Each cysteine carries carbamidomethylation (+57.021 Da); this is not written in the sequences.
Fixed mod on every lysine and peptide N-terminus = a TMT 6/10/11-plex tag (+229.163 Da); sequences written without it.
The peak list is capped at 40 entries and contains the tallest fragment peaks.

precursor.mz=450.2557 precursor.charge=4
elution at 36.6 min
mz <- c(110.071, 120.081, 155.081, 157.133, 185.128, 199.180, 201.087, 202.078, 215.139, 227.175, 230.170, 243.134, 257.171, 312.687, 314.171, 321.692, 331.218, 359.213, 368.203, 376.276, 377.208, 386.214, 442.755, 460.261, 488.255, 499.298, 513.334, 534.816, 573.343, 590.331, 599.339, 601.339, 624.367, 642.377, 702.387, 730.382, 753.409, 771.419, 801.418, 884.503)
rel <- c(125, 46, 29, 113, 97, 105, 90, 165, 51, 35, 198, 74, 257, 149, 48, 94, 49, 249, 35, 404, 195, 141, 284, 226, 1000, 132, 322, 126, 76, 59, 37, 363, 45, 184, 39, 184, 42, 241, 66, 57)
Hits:
1. EEIEALIEEHK | 0.99
Molecular formula: C74[13C]8H134N16[15N]2O26
Theoretical neutral mass: 1796.9926 Da
Precursor mass error: +0.6 ppm
Matched intensity: 96%
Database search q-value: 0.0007
Protein: Tyrosine--tRNA ligase (tyrS, A0A1Z3VXB2)
Stretches of unproven order: none
Interpreted peaks:
y1 376.28
y2 513.33
y2(2+) 257.17
y3 642.38
y3(2+) 321.69
y4 771.42
y4(2+) 386.21
y5 884.50
y5(2+) 442.76
y6(2+) 499.30
y7(2+) 534.82
y8(2+) 599.34
b1 359.21
b2 488.26
b3 601.34
b4 730.38
b5 801.42
y3-H2O 624.37
y3-H2O(2+) 312.69
y4-H2O 753.41
y4-H2O(2+) 377.21
y8-H2O(2+) 590.33
a1 331.22
a2 460.26
a3 573.34
a4 702.39
internal-AL-CO 157.13
internal-AL 185.13
internal-LI-CO 199.18
internal-EA 201.09
internal-EI-CO 215.14
internal-LI 227.18
internal-EI 243.13
internal-IEA 314.17
imm H 110.07
whole tag 230.17

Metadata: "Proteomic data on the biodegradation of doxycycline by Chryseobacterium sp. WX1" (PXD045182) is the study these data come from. Origin (species): Chryseobacterium sp. P567. Sample conditions: strain: WX1; material: cells; time: 24 h; medium: doxycycline degradation medium. Proteolytic enzyme: trypsin. Instrument and fragmentation method: Orbitrap Exploris 480, HCD.